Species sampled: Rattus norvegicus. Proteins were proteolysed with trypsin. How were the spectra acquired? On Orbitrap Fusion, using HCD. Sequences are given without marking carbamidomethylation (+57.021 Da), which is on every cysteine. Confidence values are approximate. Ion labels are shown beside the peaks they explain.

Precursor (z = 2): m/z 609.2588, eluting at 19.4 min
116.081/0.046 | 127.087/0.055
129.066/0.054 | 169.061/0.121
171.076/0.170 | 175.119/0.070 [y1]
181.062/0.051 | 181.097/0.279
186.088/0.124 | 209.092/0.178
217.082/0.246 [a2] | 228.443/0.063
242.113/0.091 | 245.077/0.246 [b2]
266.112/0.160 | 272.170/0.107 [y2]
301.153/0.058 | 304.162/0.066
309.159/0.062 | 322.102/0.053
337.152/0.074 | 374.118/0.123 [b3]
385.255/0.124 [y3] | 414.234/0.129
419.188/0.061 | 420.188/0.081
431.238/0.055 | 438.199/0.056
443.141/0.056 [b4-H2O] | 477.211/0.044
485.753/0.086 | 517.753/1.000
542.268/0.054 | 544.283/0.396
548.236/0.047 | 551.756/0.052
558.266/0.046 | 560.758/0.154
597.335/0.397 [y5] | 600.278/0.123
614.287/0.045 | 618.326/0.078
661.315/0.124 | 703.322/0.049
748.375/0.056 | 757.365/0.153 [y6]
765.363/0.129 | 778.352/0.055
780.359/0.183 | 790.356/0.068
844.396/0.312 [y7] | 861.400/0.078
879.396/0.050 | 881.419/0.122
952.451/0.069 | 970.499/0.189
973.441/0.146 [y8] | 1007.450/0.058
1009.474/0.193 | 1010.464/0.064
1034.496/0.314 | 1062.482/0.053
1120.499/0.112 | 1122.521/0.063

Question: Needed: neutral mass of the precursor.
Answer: That works out to 1216.503 Da: (m/z − 1.00728) × 2.

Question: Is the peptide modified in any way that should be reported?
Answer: No reportable modification.

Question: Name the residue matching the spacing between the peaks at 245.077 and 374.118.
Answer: Observed 129.041, residue mass 129.043, matched to glutamate (E).

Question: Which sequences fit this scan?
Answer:
#1 DEESCPDLPR	99%

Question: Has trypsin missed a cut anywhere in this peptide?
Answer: No site was missed.

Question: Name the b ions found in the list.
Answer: b2 and b3.